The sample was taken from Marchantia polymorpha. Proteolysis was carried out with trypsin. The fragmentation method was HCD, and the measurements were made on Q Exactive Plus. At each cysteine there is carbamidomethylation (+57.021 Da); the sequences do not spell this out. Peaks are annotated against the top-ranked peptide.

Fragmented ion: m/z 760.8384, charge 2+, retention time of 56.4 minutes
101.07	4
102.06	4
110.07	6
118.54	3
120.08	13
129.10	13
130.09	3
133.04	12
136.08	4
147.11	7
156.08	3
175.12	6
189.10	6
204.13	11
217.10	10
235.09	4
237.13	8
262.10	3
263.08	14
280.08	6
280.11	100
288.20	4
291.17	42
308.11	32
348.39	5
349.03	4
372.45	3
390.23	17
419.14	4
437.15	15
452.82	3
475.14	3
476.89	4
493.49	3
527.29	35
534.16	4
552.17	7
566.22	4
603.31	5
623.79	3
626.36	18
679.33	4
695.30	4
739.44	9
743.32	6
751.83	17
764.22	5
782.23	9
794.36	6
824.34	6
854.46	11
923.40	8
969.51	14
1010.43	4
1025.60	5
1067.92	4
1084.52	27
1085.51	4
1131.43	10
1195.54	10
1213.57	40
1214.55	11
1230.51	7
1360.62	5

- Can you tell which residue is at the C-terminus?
  K (lysine).

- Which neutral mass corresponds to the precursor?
  1519.662 Da, the result of (m/z minus 1.00728) times 2.

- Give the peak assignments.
  y1 +K: 147.11
y2 +G: 204.13
y3 +S: 291.17
y4 +V: 390.23
y5 +H: 527.29
y6 +V: 626.36
y7 +I: 739.44
y8 +D: 854.46
y10 +DD: 1084.52
y11 +E: 1213.57
b2 +CF: 308.11
b3 +E: 437.15
b4 +D: 552.17
b6 +DD: 782.23
b9 +IVH: 1131.43
b9 2+: 566.22
b10 +V: 1230.51
y1-H2O: 129.10
y1-NH3: 130.09
b3-H2O: 419.14
b4-H2O: 534.16
b6-H2O: 764.22
a1: 133.04
a2: 280.11
precursor-H2O 2+: 751.83
int(VH): 237.13
immonium E: 102.06
immonium H: 110.07
immonium F: 120.08

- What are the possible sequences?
  CFEDDDIVHVSGK
Estimated confidence: 99%
Next best: none in contention